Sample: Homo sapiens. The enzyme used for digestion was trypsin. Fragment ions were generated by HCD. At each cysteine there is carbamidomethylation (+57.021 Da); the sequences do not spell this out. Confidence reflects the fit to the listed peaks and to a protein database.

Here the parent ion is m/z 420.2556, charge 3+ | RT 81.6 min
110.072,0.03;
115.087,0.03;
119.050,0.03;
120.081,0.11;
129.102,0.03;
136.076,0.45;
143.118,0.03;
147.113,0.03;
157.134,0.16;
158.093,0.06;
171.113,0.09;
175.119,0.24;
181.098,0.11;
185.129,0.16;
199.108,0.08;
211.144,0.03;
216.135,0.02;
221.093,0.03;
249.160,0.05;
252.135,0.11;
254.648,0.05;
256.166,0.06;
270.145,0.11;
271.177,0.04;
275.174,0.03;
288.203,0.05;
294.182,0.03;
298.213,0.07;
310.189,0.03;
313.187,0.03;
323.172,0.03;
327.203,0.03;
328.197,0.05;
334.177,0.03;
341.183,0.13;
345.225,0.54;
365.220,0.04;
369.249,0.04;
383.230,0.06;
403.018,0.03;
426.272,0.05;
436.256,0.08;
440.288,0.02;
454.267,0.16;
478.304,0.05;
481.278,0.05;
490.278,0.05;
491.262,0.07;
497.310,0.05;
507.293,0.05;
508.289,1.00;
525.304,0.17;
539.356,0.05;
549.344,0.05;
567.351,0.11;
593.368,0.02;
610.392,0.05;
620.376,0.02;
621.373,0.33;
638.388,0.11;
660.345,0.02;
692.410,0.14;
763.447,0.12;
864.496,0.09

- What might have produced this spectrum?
  LALPTAALYGLR
Match probability: 0.99

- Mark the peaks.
  136.076 imm(Y) | 143.118 GL-CO internal | 157.134 a2 | 158.093 y1-NH3 | 171.113 GL internal | 175.119 y1 | 181.098 PT-H2O internal | 185.129 b2 | 199.108 PT internal | 211.144 LP internal | 221.093 YG internal | 252.135 PTA-H2O internal | 254.648 y4++ | 256.166 AAL internal | 270.145 PTA internal | 271.177 y2-NH3 | 288.203 y2 | 298.213 b3 | 328.197 y3-NH3 | 334.177 LYG internal | 341.183 PTAA internal | 345.225 y3 | 383.230 ALPT internal | 454.267 PTAAL internal | 478.304 b5-H2O | 481.278 y9++ | 490.278 y4-H2O | 491.262 y4-NH3 | 508.289 y4 | 539.356 a6 | 549.344 b6-H2O | 567.351 b6 | 610.392 a7 | 620.376 b7-H2O | 621.373 y5 | 638.388 b7 | 692.410 y6 | 763.447 y7 | 864.496 y8

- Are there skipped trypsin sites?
  There are none.

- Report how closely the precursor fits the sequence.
  Theoretical m/z 420.2554; mass error +0.4 ppm.

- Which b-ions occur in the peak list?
  b2, b3, b6 and b7.